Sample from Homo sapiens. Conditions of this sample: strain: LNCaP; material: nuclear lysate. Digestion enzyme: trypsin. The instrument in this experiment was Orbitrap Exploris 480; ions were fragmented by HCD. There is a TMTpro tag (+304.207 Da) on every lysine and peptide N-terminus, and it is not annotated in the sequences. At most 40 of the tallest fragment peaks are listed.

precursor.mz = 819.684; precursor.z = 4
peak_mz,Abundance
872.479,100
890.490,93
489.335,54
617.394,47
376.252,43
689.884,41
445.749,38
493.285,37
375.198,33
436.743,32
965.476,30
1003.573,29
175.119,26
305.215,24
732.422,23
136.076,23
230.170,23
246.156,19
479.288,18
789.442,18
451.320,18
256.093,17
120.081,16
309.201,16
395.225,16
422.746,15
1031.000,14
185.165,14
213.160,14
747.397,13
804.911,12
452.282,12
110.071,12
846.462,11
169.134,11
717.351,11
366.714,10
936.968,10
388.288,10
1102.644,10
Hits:
1. AIQDGTIVLMGTYDDGATKLNDEAR (prob. 99%)
Mods: only the fixed ones | Elemental formula: C128[13C]14H233N33[15N]4O48S | Source protein: Protein FAM3C (FAM3C, Q92520) | Residues: 138-162 | Taxon: Homo sapiens | Residues whose order the peaks leave open: T12-Y13, G16-K19, L20-D22
Peak identities: 872.479 = b6-H2O | 890.490 = b6 | 489.335 = b2 | 617.394 = b3 | 376.252 = b1 | 689.884 = y10(2+) | 375.198 = y3 | 965.476 = y15(2+) | 1003.573 = b7 | 175.119 = y1 | 305.215 = cleaved tag | 732.422 = b4 | 136.076 = imm Y | 246.156 = y2 | 789.442 = b5 | 1031.000 = y16(2+) | 185.165 = internal IV-CO | 213.160 = internal IV | 747.397 = y11(2+) | 804.911 = y12(2+) | 717.351 = y6 | 936.968 = y14(2+) | 1102.644 = b8